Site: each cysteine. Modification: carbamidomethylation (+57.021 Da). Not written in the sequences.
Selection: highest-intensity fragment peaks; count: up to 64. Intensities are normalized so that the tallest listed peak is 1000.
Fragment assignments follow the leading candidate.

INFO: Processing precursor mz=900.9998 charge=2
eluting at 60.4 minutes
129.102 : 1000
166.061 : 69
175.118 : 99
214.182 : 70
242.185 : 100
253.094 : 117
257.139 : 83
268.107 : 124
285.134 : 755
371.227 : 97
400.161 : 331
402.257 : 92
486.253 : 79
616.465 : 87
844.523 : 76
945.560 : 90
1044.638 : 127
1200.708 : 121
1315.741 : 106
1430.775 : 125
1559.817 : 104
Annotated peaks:
844.523 y8
945.560 y9
1044.638 y10
1200.708 y12
1315.741 y13
1430.775 y14
1559.817 y15
242.185 b2
371.227 b3
486.253 b4
129.102 y1-H2O
Best candidate: IKEN[Deamidated]DGVVTGTVIEVVK (good)
Modifications: deamidation on N4
Chemical formula: C79H137N19O28
Precursor mass error: -1.7 ppm
Explained intensity: 53%
Cleavages seen: 7 of 16
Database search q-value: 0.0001
Source protein: 30S ribosomal protein S1 (rpsA, A0ACD4B9M4)
Neutral mass: 1799.985 Da
Residues whose order the peaks leave open: I1-K2, G6-V7, G10-K17

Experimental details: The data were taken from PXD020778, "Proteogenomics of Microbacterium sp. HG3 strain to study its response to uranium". In terms of species, the sample is from Microbacterium sp. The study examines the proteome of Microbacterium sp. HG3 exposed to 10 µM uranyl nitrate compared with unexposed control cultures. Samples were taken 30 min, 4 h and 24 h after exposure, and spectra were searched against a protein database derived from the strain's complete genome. Sample conditions: strain: HG3. Protease for the digest: trypsin. For these measurements the instrument was Q Exactive HF.